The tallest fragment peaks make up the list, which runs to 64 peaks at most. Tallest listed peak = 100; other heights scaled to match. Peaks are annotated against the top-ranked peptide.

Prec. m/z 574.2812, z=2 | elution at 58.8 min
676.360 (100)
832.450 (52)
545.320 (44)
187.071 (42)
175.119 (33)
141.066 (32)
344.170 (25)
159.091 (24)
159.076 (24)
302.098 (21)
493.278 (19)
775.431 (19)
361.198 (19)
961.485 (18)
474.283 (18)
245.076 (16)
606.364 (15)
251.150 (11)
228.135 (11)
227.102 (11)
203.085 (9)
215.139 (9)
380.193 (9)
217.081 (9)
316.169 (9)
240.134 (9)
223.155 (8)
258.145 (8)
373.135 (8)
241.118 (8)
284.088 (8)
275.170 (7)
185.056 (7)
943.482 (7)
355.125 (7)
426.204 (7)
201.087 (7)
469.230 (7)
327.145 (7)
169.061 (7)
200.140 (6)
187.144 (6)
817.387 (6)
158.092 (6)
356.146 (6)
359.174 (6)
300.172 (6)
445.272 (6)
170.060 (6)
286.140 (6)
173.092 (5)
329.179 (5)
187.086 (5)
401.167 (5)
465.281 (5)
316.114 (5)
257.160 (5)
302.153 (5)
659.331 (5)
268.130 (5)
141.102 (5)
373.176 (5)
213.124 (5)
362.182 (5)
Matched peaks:
y_1+ +R	175.119
y_2+ +W	361.198
y_3+ +L	474.283
y_4+ +A	545.320
y_5+ +M	676.360
y_6+ +V	775.431
y_7+ +G	832.450
y_8+ +E	961.485
b_2+ +AD	187.071
b_3+ +E	316.114
b_4+ +G	373.135
y_1-NH3+	158.092
y_2-NH3+	344.170
y_5-NH3+	659.331
y_8-H2O+	943.482
b_2-H2O+	169.061
b_4-H2O+	355.125
a_2+	159.076
internal MA	203.085
internal DE-CO	217.081
internal DE	245.076
internal EGV-H2O	268.130
internal DEG-H2O	284.088
internal EGV	286.140
internal LW	300.172
internal DEG	302.098
internal VMA	302.153
internal MAL	316.169
internal GVMA	359.174
internal DEGV	401.167
Imm-W	159.091
Best match: ADEGVMALWR, probability 99%
PTMs: none; Elemental formula: C50H78N14O15S; Theoretical neutral mass: 1146.5492 Da; Mass error: -1.2 ppm; Bond coverage: 8 of 9; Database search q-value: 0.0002; Specificity: one end was not made by the enzyme; Order not shown by the fragments: A1-D2

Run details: Sample origin: Madurella mycetomatis. Mycelia grown 7 days in iron-deplete medium, ground in liquid nitrogen, SDS lysis, FASP tryptic digest; 250 ng peptides on Dionex RSLCnano with Q Exactive, 2 h 13 min gradient, Top15 DDA; Proteome Discoverer search. Sample conditions: strain: MM55; material: mycelia; treatment: iron limitation; time: 7 days; medium: iron-deplete yeast nitrogen base with glucose and glutamine, pH 6.5; extract: SDS lysate, FASP tryptic digest. Digestion protease: trypsin. The mass spectrometer used was Q Exactive, with HCD as the fragmentation method.